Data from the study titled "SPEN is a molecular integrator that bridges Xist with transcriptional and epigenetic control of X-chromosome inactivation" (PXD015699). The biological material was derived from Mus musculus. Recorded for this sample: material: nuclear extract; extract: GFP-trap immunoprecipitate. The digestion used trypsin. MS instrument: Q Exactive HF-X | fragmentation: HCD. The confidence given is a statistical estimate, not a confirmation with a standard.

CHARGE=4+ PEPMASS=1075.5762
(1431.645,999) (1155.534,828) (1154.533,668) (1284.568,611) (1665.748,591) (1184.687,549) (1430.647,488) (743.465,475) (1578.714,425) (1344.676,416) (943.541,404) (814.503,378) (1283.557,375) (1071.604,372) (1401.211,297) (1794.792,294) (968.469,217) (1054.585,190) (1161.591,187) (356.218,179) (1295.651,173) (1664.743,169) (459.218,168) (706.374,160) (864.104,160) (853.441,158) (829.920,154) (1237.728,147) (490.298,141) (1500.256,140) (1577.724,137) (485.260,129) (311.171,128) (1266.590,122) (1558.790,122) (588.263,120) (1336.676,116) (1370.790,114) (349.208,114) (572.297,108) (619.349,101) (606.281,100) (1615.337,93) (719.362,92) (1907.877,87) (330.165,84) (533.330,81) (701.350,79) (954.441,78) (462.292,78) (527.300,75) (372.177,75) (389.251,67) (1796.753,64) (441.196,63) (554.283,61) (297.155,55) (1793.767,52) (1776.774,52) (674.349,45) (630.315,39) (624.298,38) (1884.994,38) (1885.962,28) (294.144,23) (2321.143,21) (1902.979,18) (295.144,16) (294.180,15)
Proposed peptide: LPLDNNHPNPFLTNALLGNHQPNGVIQSVIQEAPLALTTK
Confidence in the match: fairly high
Modified residues: none
Chemical formula: C192H308N54O58
Mass error: -1.3 ppm
Bond coverage: 13 of 39
Protein match: Bromodomain adjacent to zinc finger domain protein 2B (Baz2b, A2AUY4)
Protein's organism: Mus musculus
Fragment matches: 1184.687 -> y11 | 743.465 -> y7 | 1344.676 -> b25 2+ | 943.541 -> y9 | 814.503 -> y8 | 1071.604 -> y10 | 1054.585 -> y10-NH3 | 829.920 -> b15 2+ | 1500.256 -> b28-NH3 2+ | 1370.790 -> y13 | 349.208 -> y3 | 533.330 -> y5 | 462.292 -> y4 | 527.300 -> y10-H2O 2+ | 630.315 -> b11 2+ | 1884.994 -> b17
Likely interfering peptide: IEIESFFEGEDFSETLTR (2+), giving 356.218 -> b3 | 389.251 -> y3 | 485.260 -> b4 | 490.298 -> y4 | 706.374 -> y6 | 719.362 -> b6 | 853.441 -> y7 | 968.469 -> y8 | 1154.533 -> y10 | 1430.647 -> y12 | 1664.743 -> y14